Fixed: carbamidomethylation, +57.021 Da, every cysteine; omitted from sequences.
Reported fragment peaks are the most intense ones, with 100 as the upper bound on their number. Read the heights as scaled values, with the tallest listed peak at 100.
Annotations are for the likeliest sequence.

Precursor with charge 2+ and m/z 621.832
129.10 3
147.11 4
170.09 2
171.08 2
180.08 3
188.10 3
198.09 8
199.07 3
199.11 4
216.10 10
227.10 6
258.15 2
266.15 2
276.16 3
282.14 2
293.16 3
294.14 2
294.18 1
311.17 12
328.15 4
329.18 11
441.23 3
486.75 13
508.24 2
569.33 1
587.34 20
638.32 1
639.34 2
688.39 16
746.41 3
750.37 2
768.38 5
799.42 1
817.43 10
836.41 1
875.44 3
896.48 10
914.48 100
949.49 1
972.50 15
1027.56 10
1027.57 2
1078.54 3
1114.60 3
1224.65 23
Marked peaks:
147.11	y1+
276.16	y2+
587.34	y5+
688.39	y6+
817.43	y7+
914.48	y8+
1027.56	y9+
1114.60	y10+
216.10	b2+
329.18	b3+
129.10	y1-H2O+
258.15	y2-H2O+
569.33	y5-H2O+
799.42	y7-H2O+
896.48	y8-H2O+
198.09	b2-H2O+
199.07	b2-NH3+
311.17	b3-H2O+
638.32	b6-H2O+
836.41	b8-H2O+
949.49	b9-H2O+
1078.54	b10-H2O+
188.10	a2+
199.11	TP internal
227.10	PE internal
328.15	PET internal
441.23	LPET internal
639.34	PETPTL internal
Potential peptides:
#1 QSLPETPTLEK, 99%
Modifications: none
Formula: C54H91N13O20
Calculated monoisotopic mass: 1241.6503 Da
Backbone bonds with an ion: 8 of 10
Organism: Trichoplusia ni
Measured neutral mass: 1241.649 Da
Order not fixed by the main ion series: P7-L9

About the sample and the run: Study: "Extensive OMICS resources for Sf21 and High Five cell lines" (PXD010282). Organisms in this study: Spodoptera frugiperda and Trichoplusia ni. Conditions of this sample: strain: High Five; material: cells; extract: tryptic peptides, high pH reversed-phase prefractionated; method: MaxQuant Andromeda peak list, HCD FTMS. Proteins were cut into peptides with trypsin. Fragment m/z values are singly charged equivalents where a charge could be assigned, and as recorded otherwise.